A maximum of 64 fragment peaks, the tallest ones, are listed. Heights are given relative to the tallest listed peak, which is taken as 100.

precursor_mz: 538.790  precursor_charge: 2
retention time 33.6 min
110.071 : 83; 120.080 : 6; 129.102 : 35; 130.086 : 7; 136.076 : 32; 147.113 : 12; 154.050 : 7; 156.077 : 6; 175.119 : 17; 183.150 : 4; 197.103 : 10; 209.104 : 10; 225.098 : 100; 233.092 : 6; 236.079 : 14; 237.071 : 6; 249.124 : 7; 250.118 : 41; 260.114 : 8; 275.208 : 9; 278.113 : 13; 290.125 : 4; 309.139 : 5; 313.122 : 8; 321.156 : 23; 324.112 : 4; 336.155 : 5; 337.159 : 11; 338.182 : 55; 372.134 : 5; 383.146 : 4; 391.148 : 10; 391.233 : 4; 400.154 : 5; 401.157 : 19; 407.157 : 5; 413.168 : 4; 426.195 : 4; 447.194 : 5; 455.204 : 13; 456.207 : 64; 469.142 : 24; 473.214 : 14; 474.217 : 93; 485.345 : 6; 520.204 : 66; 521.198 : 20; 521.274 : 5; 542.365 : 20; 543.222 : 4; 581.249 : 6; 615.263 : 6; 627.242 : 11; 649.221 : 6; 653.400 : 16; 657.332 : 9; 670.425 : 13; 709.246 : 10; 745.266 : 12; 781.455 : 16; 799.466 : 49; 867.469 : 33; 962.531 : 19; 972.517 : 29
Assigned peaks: y1 +K 147.11, y2 +K 275.21, y4 +PI 485.35, y5 +G 542.37, y6 +Q 670.43, y7 +E 799.47, y8 +Y 962.53, b2 +NY 278.11, b3 +E 407.16, y1-H2O 129.10, y1-NH3 130.09, y6-NH3 653.40, y7-H2O 781.46, y7-H2O++ 391.23, a2 250.12, Y immonium 136.08
Proposed sequence: NYEQGPIKK
How sure: very strong
Chemical formula: C48H77N13O15; Share of listed intensity explained: 25%; Bonds covered: 7 of 8; Precursor neutral mass: 1075.565 Da; Termini: one end was not made by the enzyme; Stretches of unproven order: P6-I7

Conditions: For digestion, trypsin was used. The experiment used Orbitrap Exploris 480 as its mass spectrometer.